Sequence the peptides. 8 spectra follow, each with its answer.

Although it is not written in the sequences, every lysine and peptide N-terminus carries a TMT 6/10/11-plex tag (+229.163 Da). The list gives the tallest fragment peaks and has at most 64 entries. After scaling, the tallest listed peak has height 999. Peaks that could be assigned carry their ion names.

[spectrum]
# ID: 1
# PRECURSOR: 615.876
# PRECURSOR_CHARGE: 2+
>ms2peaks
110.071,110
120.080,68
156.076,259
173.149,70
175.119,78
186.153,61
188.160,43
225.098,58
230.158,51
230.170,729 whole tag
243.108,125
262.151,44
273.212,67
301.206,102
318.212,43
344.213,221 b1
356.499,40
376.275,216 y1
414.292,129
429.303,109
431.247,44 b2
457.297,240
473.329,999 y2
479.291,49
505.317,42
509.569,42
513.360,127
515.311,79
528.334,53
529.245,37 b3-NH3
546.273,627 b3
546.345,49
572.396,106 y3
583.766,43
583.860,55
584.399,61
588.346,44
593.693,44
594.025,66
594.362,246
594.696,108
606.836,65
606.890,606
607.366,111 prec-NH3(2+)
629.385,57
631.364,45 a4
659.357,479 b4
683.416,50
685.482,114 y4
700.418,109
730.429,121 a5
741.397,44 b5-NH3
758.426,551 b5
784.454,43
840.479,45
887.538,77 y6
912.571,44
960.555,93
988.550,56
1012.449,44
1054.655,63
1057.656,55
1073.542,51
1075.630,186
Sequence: NSDLVPK
Est. probability: 99%
Modifications: only the fixed ones
Share of listed intensity explained: 51%
Neutral mass: 1229.737 Da

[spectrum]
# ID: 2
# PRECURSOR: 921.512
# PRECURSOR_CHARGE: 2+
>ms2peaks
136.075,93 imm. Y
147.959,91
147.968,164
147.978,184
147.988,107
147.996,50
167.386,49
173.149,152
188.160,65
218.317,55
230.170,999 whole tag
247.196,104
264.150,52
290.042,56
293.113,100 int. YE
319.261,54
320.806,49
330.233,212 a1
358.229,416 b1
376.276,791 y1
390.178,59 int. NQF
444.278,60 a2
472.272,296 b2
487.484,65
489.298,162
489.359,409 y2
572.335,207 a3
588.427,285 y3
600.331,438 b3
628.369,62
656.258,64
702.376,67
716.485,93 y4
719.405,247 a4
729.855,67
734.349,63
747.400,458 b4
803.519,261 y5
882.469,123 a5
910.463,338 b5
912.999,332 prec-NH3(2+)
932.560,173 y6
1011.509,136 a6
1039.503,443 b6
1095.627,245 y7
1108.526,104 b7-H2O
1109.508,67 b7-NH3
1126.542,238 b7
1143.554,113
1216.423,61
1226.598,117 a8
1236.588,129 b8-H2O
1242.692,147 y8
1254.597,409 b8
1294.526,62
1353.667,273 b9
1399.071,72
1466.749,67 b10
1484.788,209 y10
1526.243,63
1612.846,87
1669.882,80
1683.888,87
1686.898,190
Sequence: QNQFYESQVIK
Est. probability: 99%
Modifications: only the fixed ones
Share of listed intensity explained: 78%
Neutral mass: 1841.009 Da

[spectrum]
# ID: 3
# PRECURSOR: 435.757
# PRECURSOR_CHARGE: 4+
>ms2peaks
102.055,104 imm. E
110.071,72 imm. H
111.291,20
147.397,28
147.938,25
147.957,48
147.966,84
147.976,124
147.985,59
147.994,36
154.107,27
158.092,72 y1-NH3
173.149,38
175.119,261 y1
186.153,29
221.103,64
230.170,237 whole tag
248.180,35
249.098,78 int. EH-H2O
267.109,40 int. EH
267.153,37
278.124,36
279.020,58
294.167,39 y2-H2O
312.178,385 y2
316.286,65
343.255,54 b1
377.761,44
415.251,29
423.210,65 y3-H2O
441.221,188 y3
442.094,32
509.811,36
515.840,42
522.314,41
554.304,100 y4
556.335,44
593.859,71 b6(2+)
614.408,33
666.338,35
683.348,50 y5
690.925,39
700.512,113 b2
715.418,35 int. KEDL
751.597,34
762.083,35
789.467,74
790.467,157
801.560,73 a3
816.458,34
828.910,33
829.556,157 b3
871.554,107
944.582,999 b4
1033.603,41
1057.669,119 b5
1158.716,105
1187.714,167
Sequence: LKEDLEIEHR
Est. probability: 99%
Modifications: only the fixed ones
Share of listed intensity explained: 63%
Neutral mass: 1738.999 Da

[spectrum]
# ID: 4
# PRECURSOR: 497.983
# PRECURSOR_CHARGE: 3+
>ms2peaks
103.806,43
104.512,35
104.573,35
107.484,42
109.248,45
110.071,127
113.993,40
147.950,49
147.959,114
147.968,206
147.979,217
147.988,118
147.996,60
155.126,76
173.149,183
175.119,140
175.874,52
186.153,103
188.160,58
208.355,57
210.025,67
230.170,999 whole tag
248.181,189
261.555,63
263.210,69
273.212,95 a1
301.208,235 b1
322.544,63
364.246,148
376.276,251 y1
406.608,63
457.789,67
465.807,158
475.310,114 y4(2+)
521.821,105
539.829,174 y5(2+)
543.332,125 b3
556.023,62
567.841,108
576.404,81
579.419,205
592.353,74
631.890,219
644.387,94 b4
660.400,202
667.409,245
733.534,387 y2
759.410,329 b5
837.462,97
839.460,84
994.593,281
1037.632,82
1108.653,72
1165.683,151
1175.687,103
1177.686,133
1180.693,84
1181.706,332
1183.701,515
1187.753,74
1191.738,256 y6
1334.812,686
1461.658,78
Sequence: ALETDKK
Est. probability: 99%
Modifications: only the fixed ones
Share of listed intensity explained: 31%
Neutral mass: 1490.927 Da

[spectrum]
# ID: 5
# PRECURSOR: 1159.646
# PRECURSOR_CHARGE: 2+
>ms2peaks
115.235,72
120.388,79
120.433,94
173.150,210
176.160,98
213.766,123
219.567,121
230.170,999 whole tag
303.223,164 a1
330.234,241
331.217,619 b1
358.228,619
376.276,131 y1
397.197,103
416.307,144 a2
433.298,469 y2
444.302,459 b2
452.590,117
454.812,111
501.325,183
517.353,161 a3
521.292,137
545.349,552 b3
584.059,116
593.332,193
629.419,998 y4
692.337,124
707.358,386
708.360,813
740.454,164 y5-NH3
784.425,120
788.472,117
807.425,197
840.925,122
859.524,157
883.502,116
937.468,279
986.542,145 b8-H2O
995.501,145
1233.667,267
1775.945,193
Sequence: TITPSSSTLDVETQPVGK
Est. probability: 90%
Modifications: only the fixed ones
Share of listed intensity explained: 47%
Neutral mass: 2317.277 Da

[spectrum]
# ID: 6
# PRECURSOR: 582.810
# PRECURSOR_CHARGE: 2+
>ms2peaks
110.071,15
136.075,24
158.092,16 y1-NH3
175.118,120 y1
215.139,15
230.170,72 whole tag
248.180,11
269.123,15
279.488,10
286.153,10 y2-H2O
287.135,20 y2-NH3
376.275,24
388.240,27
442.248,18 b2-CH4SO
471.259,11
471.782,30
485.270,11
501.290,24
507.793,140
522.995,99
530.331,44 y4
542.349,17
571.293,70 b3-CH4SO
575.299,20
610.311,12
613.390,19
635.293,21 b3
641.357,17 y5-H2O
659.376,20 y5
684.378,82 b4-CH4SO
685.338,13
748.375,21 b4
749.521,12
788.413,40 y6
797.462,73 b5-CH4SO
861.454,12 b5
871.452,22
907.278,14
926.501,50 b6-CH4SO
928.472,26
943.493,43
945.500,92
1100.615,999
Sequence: M(ox)EEILER
Est. probability: 90%
Modifications: oxidation on M1
Share of listed intensity explained: 29%
Neutral mass: 1163.605 Da

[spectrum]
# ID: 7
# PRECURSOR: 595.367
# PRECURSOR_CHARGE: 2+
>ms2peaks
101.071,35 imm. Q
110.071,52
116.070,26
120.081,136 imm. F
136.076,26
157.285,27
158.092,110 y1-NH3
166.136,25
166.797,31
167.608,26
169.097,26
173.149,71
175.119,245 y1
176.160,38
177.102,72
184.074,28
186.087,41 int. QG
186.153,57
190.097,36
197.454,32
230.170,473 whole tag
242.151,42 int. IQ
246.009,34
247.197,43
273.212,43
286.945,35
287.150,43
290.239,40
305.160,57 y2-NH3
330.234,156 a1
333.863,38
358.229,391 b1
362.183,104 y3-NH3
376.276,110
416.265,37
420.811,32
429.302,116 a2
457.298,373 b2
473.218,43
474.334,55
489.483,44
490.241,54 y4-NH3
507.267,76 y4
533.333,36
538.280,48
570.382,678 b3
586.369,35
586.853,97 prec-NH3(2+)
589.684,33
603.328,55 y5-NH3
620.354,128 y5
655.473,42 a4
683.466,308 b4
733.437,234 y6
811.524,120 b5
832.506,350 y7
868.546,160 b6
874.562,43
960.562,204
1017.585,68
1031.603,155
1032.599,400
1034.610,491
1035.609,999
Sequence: QVIIQGFR
Est. probability: 99%
Modifications: only the fixed ones
Share of listed intensity explained: 55%
Neutral mass: 1188.719 Da

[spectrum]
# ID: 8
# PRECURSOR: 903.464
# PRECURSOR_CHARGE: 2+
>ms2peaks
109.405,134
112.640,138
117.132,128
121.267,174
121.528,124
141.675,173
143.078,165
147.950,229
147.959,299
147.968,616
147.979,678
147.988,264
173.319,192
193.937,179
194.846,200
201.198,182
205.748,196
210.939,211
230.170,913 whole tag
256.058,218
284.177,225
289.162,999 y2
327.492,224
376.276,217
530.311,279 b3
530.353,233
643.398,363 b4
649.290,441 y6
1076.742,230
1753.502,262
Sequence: SNVLTGLQDSSADNR
Est. probability: 90%
Modifications: only the fixed ones
Share of listed intensity explained: 34%
Neutral mass: 1804.913 Da

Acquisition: The sample was taken from Canis lupus familiaris. Proteins were cut into peptides with trypsin. Measurements were performed with Orbitrap Fusion Lumos as the instrument.